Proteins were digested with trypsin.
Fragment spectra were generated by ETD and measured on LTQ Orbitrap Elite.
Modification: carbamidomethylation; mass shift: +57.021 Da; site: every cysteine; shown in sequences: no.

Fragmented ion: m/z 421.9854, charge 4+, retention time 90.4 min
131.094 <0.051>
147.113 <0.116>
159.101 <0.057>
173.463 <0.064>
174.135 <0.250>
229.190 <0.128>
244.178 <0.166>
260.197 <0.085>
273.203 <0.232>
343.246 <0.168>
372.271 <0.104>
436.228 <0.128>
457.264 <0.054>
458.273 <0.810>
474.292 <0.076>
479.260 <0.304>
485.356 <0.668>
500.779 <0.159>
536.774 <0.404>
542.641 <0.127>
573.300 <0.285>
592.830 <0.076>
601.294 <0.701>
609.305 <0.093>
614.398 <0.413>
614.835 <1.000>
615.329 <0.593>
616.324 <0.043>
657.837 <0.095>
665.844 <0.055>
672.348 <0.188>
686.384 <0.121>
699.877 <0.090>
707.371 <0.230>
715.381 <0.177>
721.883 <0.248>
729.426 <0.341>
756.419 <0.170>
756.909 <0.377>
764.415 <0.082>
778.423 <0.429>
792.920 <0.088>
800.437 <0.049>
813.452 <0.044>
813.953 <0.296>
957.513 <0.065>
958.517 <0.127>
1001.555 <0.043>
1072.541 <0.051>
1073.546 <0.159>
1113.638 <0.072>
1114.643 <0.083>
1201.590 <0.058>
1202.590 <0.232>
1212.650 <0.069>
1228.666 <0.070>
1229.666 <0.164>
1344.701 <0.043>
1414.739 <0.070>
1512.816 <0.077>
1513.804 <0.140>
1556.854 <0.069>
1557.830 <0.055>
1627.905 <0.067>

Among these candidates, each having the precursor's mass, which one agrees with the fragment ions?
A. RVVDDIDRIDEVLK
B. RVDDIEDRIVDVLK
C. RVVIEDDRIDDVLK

Option C, RVVIEDDRIDDVLK. Matched c and z fragment ions: 13 for A, 14 for B and 29 for C.

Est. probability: 0.99
Fragment ions: z1 = 131.094, y1 = 147.113, c1 = 174.135, z2 = 244.178, y2 = 260.197, c2 = 273.203, z3 = 343.246, c3 = 372.271, z4 = 458.273, y4 = 474.292, z8²⁺ = 479.260, c4 = 485.356, c8²⁺ = 500.779, z9²⁺ = 536.774, z5 = 573.300, z10²⁺ = 601.294, c5 = 614.398, c10²⁺ = 614.835, z11²⁺ = 657.837, c11²⁺ = 672.348, z6 = 686.384, z12²⁺ = 707.371, c12²⁺ = 721.883, c6 = 729.426, z13²⁺ = 756.909, c13²⁺ = 778.423, z8 = 957.513, z8+H = 958.517, z9 = 1072.541, z9+H = 1073.546, c9 = 1113.638, c9+i = 1114.643, z10 = 1201.590, z10+H = 1202.590, c10 = 1228.666, z12+H = 1414.739, z13 = 1512.816, z13+H = 1513.804